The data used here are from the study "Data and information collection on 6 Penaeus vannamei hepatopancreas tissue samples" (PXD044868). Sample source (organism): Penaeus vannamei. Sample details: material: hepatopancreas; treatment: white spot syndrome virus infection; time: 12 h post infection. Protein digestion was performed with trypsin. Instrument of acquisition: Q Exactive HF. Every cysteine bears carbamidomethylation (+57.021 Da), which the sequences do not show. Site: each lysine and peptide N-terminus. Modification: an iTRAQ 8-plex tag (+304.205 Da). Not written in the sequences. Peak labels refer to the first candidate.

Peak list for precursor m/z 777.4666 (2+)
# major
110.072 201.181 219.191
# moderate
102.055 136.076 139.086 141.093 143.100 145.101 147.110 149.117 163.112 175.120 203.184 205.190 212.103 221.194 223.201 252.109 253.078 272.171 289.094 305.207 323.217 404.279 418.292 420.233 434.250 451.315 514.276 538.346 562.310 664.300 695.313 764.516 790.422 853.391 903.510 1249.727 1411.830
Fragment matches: [(102.055, "immonium E"), (434.250, "b1+"), (451.315, "y1+"), (538.346, "y2+"), (562.310, "b2+"), (764.516, "y4+"), (790.422, "b4+"), (903.510, "b5+")]
Rank 1: EQIDLISK
How sure: very high
Formula: C55[13C]14H120N16[15N]2O21 | Share of listed intensity explained: 18% | Bond coverage: 6 of 7 | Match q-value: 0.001 | From protein: Collagen alpha-1(XVI) chain (C7M84_023330, A0A3R7PV40) | Location: 328-335 | Neutral mass: 1552.919 Da | Order not fixed by the main ion series: I3-D4